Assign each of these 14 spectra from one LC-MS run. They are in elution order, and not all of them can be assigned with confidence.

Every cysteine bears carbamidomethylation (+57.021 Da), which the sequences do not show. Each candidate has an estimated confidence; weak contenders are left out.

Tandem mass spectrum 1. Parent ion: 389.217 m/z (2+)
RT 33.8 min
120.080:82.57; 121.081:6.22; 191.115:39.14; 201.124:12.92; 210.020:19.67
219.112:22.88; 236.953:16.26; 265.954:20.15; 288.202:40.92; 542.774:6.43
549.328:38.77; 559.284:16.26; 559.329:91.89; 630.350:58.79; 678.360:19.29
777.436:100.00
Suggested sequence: FASSPLR
How sure: doubtful
Measured neutral mass: 776.419 Da
Annotation: 120.080 [imm. F], 191.115 [a2], 219.112 [b2], 288.202 [y2], 559.329 [y5], 630.350 [y6]

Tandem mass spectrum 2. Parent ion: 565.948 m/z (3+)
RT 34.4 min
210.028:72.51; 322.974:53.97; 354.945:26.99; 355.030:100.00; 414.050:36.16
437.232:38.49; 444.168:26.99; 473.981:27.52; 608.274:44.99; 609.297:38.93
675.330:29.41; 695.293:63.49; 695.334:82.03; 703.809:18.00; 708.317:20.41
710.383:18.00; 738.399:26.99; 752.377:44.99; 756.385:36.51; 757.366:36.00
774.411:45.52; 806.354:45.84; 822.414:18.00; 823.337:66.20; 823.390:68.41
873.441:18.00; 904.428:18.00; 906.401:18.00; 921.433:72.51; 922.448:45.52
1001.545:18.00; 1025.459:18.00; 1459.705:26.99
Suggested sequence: none found
Measured neutral mass: 1694.822 Da

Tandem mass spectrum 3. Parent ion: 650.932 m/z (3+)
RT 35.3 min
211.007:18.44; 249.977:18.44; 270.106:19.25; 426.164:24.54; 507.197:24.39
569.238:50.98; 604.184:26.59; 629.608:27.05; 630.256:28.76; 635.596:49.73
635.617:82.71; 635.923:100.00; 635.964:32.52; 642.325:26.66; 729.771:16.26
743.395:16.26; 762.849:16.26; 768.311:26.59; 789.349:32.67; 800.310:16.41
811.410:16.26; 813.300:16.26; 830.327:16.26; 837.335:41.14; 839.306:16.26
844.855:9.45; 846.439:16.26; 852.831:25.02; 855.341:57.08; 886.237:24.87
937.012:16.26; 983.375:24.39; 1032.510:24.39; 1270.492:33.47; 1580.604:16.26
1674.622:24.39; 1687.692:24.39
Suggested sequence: not identified
Measured neutral mass: 1949.774 Da

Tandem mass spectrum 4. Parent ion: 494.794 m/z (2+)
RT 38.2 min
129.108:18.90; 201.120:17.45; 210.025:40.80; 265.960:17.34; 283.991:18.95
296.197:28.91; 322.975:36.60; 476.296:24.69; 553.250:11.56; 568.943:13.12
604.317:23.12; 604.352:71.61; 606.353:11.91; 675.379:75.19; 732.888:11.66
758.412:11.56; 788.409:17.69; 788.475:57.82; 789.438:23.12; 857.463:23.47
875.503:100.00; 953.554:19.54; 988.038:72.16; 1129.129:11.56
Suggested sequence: ISLTQTRAV
How sure: leaning
Measured neutral mass: 987.573 Da
Annotation: 201.120 [b2], 296.197 [b3-H2O], 675.379 [y6], 788.475 [y7], 875.503 [y8]

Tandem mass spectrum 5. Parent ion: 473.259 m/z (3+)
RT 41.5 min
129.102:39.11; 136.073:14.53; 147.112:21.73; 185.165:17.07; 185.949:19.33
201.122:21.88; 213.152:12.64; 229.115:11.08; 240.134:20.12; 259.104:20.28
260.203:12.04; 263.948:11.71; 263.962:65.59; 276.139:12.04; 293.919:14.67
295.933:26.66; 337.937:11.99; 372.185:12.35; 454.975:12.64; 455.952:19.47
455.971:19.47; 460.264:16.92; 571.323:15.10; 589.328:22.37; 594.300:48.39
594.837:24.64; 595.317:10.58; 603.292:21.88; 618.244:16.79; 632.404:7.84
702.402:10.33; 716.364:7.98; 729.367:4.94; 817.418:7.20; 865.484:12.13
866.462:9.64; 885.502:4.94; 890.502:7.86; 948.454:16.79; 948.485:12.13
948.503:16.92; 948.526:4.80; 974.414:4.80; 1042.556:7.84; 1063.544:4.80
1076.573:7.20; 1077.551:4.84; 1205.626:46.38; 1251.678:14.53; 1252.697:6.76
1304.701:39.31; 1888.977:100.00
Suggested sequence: IVEKMDIEEIAK
How sure: confident
Intensity explained: 33%; Measured neutral mass: 1416.755 Da
Annotation: 129.102 [y1-H2O], 147.112 [y1], 185.165 [a2], 201.122 [y2-NH3], 571.323 [y5-H2O], 589.328 [y5], 594.300 [y10-H2O 2+], 702.402 [y6], 716.364 [b6], 817.418 [y7], 948.485 [y8], 1076.573 [y9], 1205.626 [y10], 1304.701 [y11]

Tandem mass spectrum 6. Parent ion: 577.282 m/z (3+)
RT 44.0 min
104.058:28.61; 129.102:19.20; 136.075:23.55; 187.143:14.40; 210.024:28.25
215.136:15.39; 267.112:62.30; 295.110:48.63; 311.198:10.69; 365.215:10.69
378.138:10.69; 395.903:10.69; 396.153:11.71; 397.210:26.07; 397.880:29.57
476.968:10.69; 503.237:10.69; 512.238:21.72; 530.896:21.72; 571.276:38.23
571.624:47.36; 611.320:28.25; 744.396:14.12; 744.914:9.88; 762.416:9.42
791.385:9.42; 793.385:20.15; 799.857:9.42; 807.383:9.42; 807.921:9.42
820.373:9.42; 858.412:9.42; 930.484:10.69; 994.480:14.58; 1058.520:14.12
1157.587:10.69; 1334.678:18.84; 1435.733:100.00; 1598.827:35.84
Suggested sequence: MYTLVQHVM(ox)VDSYK
How sure: fairly confident
Intensity explained: 51%; Measured neutral mass: 1728.824 Da
Annotation: 129.102 [y1-H2O], 136.075 [imm. Y], 267.112 [a2], 295.110 [b2], 396.153 [b3], 397.210 [y3], 512.238 [y4], 571.276 [prec-H2O 3+], 791.385 [y13-NH3 2+], 994.480 [y8], 1334.678 [y11], 1435.733 [y12], 1598.827 [y13]

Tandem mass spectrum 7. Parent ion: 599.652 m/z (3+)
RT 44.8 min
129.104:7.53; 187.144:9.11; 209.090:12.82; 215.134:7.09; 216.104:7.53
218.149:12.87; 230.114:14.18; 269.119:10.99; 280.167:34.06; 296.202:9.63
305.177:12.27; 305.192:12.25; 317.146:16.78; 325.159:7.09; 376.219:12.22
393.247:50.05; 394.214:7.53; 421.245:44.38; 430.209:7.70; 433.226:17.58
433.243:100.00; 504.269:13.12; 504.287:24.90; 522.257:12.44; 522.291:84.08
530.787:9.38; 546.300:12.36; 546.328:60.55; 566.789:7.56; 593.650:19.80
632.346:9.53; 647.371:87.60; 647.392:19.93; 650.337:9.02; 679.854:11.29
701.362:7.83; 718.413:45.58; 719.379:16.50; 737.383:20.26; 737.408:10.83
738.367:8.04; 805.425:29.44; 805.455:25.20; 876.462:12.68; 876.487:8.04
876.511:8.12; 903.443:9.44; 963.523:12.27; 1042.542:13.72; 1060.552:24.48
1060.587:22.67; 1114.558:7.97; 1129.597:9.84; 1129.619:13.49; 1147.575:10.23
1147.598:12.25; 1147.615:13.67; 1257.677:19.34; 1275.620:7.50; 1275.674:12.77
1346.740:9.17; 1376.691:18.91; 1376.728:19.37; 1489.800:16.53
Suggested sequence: not identified
Measured neutral mass: 1795.934 Da

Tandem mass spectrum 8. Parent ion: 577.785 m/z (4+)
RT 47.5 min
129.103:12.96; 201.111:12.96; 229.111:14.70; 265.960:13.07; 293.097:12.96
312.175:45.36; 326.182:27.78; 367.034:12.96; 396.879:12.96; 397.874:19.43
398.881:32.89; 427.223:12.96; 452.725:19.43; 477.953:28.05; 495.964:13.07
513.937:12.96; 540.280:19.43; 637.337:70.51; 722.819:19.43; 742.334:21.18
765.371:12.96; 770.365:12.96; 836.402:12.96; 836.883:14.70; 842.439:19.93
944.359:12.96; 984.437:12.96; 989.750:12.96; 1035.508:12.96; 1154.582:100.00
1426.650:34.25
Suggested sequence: EGAIHREEMVYELNPLDHR
How sure: tentative
Measured neutral mass: 2307.111 Da
Annotation: 312.175 [y2], 452.725 [b8-H2O 2+], 540.280 [y4], 637.337 [y5], 722.819 [b12 2+], 770.365 [b13-H2O 2+], 836.402 [b14 2+], 1426.650 [b12-H2O]

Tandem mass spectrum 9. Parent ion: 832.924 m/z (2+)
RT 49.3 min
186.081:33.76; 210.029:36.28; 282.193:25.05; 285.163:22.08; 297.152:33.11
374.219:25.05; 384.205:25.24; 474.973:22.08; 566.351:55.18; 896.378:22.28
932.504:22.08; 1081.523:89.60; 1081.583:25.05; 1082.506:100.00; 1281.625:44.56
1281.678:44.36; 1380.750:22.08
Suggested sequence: VFHSLRDTVM(ox)SQTK
How sure: doubtful
Runners-up: NAVVTVPAYFNDAQR - doubtful
Another sequence also explains some of the peaks.
Measured neutral mass: 1663.833 Da
Annotation (best match): 384.205 [b3], 1081.523 [y9], 1281.625 [y11]

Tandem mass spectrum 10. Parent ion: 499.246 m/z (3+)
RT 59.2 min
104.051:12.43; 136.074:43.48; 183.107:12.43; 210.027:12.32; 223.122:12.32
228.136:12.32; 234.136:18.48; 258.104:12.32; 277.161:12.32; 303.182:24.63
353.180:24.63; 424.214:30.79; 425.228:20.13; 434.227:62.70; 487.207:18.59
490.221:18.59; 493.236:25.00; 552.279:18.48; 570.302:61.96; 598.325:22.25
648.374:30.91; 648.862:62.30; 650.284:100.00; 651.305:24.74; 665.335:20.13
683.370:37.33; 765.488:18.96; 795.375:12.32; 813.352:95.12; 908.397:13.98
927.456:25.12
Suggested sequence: EGAIAQLYSEMAGR
How sure: fairly confident
Intensity explained: 46%; Measured neutral mass: 1494.716 Da
Annotation: 104.051 [imm. M], 136.074 [imm. Y], 258.104 [b3], 303.182 [y3], 353.180 [b4-H2O], 424.214 [b5-H2O], 493.236 [prec-H2O 3+], 552.279 [b6-H2O], 650.284 [y6], 683.370 [b7], 813.352 [y7]

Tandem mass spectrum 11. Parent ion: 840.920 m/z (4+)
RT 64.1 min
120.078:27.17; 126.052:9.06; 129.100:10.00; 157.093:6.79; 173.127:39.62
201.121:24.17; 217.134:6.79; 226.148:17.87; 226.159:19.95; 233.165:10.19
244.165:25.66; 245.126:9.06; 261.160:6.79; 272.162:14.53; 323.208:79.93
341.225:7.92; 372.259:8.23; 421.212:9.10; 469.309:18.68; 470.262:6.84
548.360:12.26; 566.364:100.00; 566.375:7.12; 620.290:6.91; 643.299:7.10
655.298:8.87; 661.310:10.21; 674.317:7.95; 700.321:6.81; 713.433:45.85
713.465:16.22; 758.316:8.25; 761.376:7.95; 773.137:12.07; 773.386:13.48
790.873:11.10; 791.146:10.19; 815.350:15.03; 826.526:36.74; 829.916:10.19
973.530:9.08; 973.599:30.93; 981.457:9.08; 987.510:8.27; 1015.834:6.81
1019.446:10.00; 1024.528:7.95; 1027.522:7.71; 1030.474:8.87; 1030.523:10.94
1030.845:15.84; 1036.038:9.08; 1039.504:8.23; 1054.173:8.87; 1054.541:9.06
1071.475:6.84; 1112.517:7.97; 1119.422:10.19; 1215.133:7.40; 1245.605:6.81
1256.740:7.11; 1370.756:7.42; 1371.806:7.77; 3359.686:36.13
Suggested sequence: no confident match
Measured neutral mass: 3359.651 Da

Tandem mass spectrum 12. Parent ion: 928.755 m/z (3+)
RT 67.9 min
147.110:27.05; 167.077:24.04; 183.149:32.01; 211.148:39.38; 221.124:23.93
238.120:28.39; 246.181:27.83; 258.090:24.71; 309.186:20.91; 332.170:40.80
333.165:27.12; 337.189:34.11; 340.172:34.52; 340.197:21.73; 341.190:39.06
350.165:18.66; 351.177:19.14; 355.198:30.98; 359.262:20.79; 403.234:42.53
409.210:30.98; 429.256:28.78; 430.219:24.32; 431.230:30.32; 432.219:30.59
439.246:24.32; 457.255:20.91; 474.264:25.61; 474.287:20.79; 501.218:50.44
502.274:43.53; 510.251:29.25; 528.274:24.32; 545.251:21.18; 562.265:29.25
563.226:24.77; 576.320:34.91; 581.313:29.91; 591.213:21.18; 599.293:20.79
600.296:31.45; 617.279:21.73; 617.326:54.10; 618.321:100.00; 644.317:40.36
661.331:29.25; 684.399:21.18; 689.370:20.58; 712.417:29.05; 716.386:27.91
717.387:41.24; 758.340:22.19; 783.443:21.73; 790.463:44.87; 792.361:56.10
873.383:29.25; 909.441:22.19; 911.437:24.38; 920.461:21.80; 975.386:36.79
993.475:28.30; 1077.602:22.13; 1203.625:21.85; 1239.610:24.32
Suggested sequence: no peptide assigned
Measured neutral mass: 2783.243 Da

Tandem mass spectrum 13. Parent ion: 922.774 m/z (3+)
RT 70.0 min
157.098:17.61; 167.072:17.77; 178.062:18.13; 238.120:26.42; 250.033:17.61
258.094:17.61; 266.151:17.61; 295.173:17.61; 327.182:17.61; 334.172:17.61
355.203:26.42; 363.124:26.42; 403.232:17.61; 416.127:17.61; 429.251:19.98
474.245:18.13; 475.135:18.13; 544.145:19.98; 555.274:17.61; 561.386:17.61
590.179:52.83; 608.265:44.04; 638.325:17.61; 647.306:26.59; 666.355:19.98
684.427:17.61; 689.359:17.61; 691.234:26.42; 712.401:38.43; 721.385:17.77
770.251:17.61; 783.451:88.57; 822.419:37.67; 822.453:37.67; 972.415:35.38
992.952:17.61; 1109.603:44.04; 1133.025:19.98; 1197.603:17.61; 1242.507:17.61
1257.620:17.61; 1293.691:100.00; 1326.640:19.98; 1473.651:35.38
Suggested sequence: no peptide assigned
Measured neutral mass: 2765.300 Da

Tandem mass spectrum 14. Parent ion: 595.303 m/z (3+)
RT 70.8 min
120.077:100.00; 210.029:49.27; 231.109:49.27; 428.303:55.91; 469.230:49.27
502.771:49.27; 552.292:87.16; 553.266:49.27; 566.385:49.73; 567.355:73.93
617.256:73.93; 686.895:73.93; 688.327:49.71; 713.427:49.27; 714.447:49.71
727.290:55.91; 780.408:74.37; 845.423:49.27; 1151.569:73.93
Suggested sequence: no peptide assigned
Measured neutral mass: 1782.887 Da

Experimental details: The proteins had been digested by trypsin.